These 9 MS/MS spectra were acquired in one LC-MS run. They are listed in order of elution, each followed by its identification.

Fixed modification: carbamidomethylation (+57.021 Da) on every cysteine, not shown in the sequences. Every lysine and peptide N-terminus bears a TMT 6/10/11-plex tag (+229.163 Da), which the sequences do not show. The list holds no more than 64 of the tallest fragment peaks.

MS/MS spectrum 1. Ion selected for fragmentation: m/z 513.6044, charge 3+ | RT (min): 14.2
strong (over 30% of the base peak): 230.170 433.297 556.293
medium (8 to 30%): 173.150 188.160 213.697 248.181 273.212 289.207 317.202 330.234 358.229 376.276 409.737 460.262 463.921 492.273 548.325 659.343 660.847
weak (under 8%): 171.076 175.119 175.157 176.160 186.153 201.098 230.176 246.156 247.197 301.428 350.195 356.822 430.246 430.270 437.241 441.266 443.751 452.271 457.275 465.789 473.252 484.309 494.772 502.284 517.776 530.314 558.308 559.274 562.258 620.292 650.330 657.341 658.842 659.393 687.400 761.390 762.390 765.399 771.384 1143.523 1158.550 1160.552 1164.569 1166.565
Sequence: QM(ox)DTNRDGK
Conf.: high, 99%
PTMs: oxidation on M2
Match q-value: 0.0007
Residues the ladder does not order: N5-R6
Fragment assignments: 230.170 intact tag | 433.297 y2 | 556.293 b3-CH4SO | 460.262 y6 2+ | 330.234 a1 | 548.325 y3 | 358.229 b1 | 492.273 precursor-CH4SO 3+ | 409.737 y5 2+ | 376.276 y1 | 441.266 b2-CH4SO | 517.776 y7 2+ | 657.341 b4-CH4SO | 687.400 y4-NH3 | 771.384 b5-CH4SO | 530.314 y3-H2O | 620.292 b3

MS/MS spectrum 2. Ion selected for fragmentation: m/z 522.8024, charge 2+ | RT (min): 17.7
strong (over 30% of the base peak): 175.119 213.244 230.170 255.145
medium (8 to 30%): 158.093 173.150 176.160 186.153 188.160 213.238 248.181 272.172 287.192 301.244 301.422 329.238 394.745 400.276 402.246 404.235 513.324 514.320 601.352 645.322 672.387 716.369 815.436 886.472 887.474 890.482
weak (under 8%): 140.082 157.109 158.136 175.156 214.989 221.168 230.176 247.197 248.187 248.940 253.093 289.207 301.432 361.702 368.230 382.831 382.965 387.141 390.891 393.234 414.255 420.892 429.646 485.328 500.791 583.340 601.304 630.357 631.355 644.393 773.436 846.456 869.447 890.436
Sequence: VAGGSATPR
Conf.: high, 99%
PTMs: only the fixed ones
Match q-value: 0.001
Residues the ladder does not order: none
Fragment assignments: 230.170 intact tag | 175.119 y1 | 255.145 y2-NH3 | 158.093 y1-NH3 | 329.238 b1 | 601.352 b5 | 301.244 a1 | 672.387 b6 | 716.369 y8 | 272.172 y2 | 400.276 b2 | 514.320 b4 | 773.436 b7 | 644.393 a6 | 583.340 b5-H2O | 157.109 y1-H2O

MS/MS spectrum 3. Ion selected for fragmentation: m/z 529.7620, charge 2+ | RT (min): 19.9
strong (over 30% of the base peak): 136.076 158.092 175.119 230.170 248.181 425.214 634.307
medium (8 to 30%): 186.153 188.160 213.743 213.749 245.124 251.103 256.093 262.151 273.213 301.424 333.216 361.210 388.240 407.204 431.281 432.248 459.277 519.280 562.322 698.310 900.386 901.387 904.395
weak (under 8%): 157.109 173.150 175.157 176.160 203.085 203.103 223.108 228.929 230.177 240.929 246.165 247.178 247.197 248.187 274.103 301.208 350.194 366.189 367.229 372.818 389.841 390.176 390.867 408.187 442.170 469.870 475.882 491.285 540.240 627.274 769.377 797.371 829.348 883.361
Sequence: MASDYSR
Conf.: high, 99%
PTMs: only the fixed ones
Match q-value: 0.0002
Residues the ladder does not order: none
Fragment assignments: 634.307 b4 | 230.170 intact tag | 425.214 y3 | 136.076 imm(Y) | 175.119 y1 | 158.092 y1-NH3 | 245.124 y2-NH3 | 432.248 b2 | 361.210 b1 | 333.216 a1 | 698.310 y6 | 519.280 b3 | 256.093 int. ASD-H2O | 407.204 y3-H2O | 251.103 int. YS | 262.151 y2 | 223.108 int. YS-CO | 274.103 int. ASD | 408.187 y3-NH3 | 797.371 b5 | 769.377 a5 | 157.109 y1-H2O | 540.240 y4 | 491.285 a3 | 627.274 y5

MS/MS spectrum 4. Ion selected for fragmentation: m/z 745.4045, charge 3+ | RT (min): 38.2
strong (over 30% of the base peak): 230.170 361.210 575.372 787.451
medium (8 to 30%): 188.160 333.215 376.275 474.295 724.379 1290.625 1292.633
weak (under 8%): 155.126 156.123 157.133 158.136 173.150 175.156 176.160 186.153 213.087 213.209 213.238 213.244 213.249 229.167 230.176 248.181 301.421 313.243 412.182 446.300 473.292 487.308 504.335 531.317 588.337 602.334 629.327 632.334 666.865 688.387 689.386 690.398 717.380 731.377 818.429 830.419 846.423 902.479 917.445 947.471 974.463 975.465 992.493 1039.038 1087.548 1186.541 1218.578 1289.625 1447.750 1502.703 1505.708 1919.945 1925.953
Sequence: MLGGEEEKDPDAQK
Conf.: high, 99%
PTMs: only the fixed ones
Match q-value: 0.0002
Residues the ladder does not order: none
Fragment assignments: 230.170 intact tag | 787.451 y5 | 575.372 y3 | 361.210 b1 | 376.275 y1 | 333.215 a1 | 474.295 b2 | 724.379 b9 2+ | 975.465 b7 | 846.423 b6 | 504.335 y2 | 531.317 b3 | 473.292 int. KD | 717.380 b5 | 446.300 a2 | 689.386 a5 | 902.479 y6 | 588.337 b4 | 690.398 y4 | 830.419 b11 2+ | 487.308 y2-NH3 | 818.429 a6 | 1447.750 b9 | 602.334 int. EKD | 213.087 int. DP | 731.377 int. EEKD | 947.471 a7 | 412.182 int. PDAQ | 666.865 b8 2+

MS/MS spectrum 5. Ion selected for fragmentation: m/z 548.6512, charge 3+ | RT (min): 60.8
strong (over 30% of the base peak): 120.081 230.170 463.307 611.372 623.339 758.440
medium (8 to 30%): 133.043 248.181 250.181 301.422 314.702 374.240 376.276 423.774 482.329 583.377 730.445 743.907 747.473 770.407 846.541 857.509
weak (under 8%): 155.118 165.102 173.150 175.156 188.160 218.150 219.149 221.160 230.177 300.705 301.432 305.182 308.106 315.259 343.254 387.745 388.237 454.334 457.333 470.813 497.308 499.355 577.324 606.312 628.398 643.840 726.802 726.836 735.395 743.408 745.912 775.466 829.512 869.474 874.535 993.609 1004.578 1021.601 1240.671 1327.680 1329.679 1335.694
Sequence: LREFVFCSK
Conf.: high, 99%
PTMs: only the fixed ones
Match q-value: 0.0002
Residues the ladder does not order: none
Fragment assignments: 120.081 imm(F) | 230.170 intact tag | 611.372 b3-NH3 | 463.307 y2 | 623.339 y3 | 758.440 b4-NH3 | 770.407 y4 | 376.276 y1 | 857.509 b5-NH3 | 133.043 imm(C(cam)) | 482.329 b2-NH3 | 314.702 b3 2+ | 846.541 a5 | 250.181 b2 2+ | 747.473 a4 | 388.237 b4 2+ | 993.609 a6 | 775.466 b4 | 315.259 a1 | 343.254 b1 | 874.535 b5 | 1004.578 b6-NH3 | 308.106 int. FC | 1021.601 b6 | 869.474 y5 | 606.312 y3-NH3 | 499.355 b2 | 628.398 b3

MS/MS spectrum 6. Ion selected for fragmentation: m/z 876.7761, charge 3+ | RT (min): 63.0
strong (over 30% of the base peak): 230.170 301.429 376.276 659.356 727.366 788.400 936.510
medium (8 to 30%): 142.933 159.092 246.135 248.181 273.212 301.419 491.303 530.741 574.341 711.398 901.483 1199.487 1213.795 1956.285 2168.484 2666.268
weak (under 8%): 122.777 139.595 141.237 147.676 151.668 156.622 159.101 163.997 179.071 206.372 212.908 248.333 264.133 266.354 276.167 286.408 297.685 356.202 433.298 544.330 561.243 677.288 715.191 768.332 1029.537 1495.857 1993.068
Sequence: TVNDELQANIWDPQHM(ox)DK
Conf.: fairly high, 90%
PTMs: oxidation on M16
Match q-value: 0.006
Residues the ladder does not order: T1-N3, A8-M16
Fragment assignments: 788.400 b5 | 230.170 intact tag | 376.276 y1 | 659.356 b4 | 936.510 y6-CH4SO | 711.398 y4-CH4SO | 574.341 y3-CH4SO | 159.092 imm(W) | 901.483 b6 | 491.303 y2 | 544.330 b3 | 1029.537 b7

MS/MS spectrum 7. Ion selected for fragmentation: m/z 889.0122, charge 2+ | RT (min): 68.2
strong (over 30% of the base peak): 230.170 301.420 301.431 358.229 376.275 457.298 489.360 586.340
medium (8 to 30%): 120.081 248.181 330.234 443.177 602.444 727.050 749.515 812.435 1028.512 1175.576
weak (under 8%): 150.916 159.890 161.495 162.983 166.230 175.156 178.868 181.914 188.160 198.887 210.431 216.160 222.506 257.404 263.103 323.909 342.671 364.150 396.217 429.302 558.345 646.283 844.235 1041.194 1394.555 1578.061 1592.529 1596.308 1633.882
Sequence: QVEPESEFIIK
Conf.: high, 99%
PTMs: only the fixed ones
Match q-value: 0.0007
Residues the ladder does not order: P4-E5, S6-E7
Fragment assignments: 230.170 intact tag | 358.229 b1 | 376.275 y1 | 586.340 b3 | 457.298 b2 | 489.360 y2 | 120.081 imm(F) | 330.234 a1 | 749.515 y4 | 1175.576 b8 | 443.177 int. EPES | 602.444 y3 | 812.435 b5 | 1028.512 b7 | 558.345 a3 | 429.302 a2 | 364.150 int. SEF

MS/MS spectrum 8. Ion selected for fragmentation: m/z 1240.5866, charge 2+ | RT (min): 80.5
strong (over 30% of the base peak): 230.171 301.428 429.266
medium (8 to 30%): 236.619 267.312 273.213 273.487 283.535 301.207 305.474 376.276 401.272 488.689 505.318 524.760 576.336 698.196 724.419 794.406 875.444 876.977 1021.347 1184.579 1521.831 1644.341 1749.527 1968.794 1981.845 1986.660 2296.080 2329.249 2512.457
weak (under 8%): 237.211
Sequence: AQFPSDEEYGFWSSDEK
Conf.: high, 99%
PTMs: only the fixed ones
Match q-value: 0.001
Residues the ladder does not order: P4-D6, E7-Y9, G10-W12, S13-D15
Fragment assignments: 429.266 b2 | 230.171 intact tag | 401.272 a2 | 576.336 b3 | 505.318 y2 | 376.276 y1 | 1184.579 y8 | 273.213 a1 | 875.444 b6 | 301.207 b1 | 794.406 y5

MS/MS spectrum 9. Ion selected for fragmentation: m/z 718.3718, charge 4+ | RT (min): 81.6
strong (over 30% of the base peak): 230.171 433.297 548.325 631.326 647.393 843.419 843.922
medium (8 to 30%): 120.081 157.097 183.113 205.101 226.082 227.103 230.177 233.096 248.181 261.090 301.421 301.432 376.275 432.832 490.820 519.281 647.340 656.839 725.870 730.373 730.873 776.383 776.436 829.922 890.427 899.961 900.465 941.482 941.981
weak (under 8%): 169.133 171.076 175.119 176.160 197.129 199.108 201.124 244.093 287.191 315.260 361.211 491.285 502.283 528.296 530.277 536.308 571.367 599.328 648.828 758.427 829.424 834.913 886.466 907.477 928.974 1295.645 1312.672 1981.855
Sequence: GNEM(ox)SEVLRDFPELTMEVDGK
Conf.: fairly high, 90%
PTMs: oxidation on M4
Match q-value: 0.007
Residues the ladder does not order: N2-E3, M4-R9, D10-T15
Fragment assignments: 433.297 y2 | 548.325 y3 | 230.171 intact tag | 631.326 b9 2+ | 647.393 y4 | 376.275 y1 | 776.436 y5 | 120.081 imm(F) | 758.427 y5-H2O | 907.477 y6 | 287.191 b1 | 1312.672 b10-CH4SO | 530.277 b3 | 502.283 a3

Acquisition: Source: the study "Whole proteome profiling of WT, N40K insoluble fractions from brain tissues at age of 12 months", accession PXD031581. Species of origin: Mus musculus. Conditions of this sample: run type: fraction series; material: hippocampus; time: 12 months of age; extract: RIPA-insoluble fraction (8 M urea, 2% SDS); tmt mix: wild type and N40K transgenic; fraction: 35. Proteolysis was carried out with trypsin. These are HCD spectra acquired on Q Exactive HF.